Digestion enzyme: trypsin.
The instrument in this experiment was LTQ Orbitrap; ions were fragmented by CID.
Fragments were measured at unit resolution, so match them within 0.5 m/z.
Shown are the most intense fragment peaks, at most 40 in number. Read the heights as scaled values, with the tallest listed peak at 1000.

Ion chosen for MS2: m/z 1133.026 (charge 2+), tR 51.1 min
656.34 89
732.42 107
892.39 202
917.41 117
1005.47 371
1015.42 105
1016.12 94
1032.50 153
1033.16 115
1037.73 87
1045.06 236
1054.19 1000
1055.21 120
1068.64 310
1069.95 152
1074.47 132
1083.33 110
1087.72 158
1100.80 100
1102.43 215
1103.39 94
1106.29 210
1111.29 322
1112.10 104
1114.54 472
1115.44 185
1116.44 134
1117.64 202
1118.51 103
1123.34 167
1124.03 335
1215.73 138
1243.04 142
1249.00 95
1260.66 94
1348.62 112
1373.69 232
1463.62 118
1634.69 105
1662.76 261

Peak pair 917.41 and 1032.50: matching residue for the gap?
They sit 115.09 apart, and that matches aspartate (D) (residue mass 115.03).

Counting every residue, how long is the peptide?
20 residues in total.

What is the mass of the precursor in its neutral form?
Applying (m/z − 1.00728) × 2 yields 2264.037 Da.

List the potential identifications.
TGPPSYAKDDEVIC(+57.02)TSFYSK
Certainty: high

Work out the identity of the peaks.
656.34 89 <b_7-H2O>
732.42 107 <y_6 or y_12^2>
892.39 202 <y_7>
917.41 117 <b_9>
1005.47 371 <y_8>
1015.42 105 <b_10-NH3>
1016.12 94 <unassigned>
1032.50 153 <b_10>
1033.16 115 <unassigned>
1037.73 87 <unassigned>
1045.06 236 <unassigned>
1054.19 1000 <y_18^2>
1055.21 120 <unassigned>
1068.64 310 <unassigned>
1069.95 152 <unassigned>
1074.47 132 <unassigned>
1083.33 110 <unassigned>
1087.72 158 <unassigned>
1100.80 100 <unassigned>
1102.43 215 <unassigned>
1103.39 94 <unassigned>
1106.29 210 <unassigned>
1111.29 322 <unassigned>
1112.10 104 <unassigned>
1114.54 472 <unassigned>
1115.44 185 <unassigned>
1116.44 134 <unassigned>
1117.64 202 <unassigned>
1118.51 103 <unassigned>
1123.34 167 <unassigned>
1124.03 335 <p-H2O^2>
1215.73 138 <unassigned>
1243.04 142 <unassigned>
1249.00 95 <unassigned>
1260.66 94 <b_12>
1348.62 112 <y_11>
1373.69 232 <b_13>
1463.62 118 <y_12>
1634.69 105 <b_15>
1662.76 261 <y_14>